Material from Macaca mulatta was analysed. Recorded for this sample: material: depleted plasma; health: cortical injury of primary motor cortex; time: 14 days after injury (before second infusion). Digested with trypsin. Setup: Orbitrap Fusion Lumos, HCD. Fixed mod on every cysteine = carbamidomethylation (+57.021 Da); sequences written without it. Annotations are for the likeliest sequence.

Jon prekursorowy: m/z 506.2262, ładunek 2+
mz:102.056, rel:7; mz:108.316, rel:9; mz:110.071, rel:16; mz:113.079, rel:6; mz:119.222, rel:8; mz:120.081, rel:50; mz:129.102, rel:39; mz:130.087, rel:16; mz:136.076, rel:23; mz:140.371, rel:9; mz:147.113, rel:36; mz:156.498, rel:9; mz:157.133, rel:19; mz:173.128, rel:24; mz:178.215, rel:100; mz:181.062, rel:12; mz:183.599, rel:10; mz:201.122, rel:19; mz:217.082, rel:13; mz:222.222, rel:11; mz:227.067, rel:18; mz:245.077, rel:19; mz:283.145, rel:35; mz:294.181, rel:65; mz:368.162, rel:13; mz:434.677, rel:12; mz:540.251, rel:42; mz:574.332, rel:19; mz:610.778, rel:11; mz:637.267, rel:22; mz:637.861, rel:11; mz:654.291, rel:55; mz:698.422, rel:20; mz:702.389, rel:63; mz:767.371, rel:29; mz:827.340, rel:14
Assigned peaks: 147.113 y1, 294.181 y2, 540.251 y4, 654.291 y5, 767.371 y6, 245.077 b2, 129.102 y1-H2O, 130.087 y1-NH3, 637.267 y5-NH3, 227.067 b2-H2O, 102.056 a1, 217.082 a2, 120.081 immonium F
Putative IDs:
1. EDLNMDFK (prob. 99%)
Elemental formula: C43H66N10O16S; Monoisotopic mass: 1010.4379 Da; Cleavages seen: 5 of 7; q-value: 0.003; Stretches of unproven order: E1-D2, M5-D6